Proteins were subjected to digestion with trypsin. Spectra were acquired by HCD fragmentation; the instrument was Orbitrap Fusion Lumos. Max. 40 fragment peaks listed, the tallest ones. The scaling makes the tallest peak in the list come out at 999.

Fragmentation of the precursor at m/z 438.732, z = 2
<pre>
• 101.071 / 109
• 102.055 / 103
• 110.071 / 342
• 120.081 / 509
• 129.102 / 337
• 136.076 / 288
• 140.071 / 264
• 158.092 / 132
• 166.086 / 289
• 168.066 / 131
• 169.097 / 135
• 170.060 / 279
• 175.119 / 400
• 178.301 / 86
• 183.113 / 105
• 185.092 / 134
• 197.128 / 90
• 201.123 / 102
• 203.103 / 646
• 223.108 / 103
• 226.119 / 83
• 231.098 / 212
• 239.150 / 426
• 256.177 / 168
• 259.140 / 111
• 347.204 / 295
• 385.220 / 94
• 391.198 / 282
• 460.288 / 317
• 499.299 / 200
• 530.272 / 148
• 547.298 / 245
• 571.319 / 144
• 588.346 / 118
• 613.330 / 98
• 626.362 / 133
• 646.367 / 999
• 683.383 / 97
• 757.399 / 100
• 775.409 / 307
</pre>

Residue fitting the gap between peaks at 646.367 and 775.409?
It works out to 129.042, which fits glutamate (E) (residue mass 129.043).

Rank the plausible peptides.
TEVRPAGF (0.99)

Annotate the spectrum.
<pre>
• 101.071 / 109 ?
• 102.055 / 103 E immonium
• 110.071 / 342 ?
• 120.081 / 509 F immonium
• 129.102 / 337 ?
• 136.076 / 288 ?
• 140.071 / 264 ?
• 158.092 / 132 ?
• 166.086 / 289 y1
• 168.066 / 131 ?
• 169.097 / 135 internal PA
• 170.060 / 279 ?
• 175.119 / 400 ?
• 178.301 / 86 ?
• 183.113 / 105 ?
• 185.092 / 134 ?
• 197.128 / 90 ?
• 201.123 / 102 ?
• 203.103 / 646 a2
• 223.108 / 103 y2
• 226.119 / 83 internal PAG
• 231.098 / 212 b2
• 239.150 / 426 ?
• 256.177 / 168 internal VR
• 259.140 / 111 ?
• 347.204 / 295 ?
• 385.220 / 94 internal EVR
• 391.198 / 282 y4
• 460.288 / 317 ?
• 499.299 / 200 ?
• 530.272 / 148 y5-NH3
• 547.298 / 245 y5
• 571.319 / 144 ?
• 588.346 / 118 ?
• 613.330 / 98 ?
• 626.362 / 133 ?
• 646.367 / 999 y6
• 683.383 / 97 ?
• 757.399 / 100 y7-H2O
• 775.409 / 307 y7
</pre>

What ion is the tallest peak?
The peak at m/z 646.367 is the ion y6, which here means the last 6 residues (VRPAGF), charge 1+.

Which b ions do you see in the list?
b2.

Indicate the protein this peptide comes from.
Uncharacterized protein (O3P69_007592, A0AAW0V0L1), residues 1504 to 1511.

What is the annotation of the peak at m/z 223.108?
Peak at m/z 223.108, assigned y2: the last 2 residues (GF), charge 1+.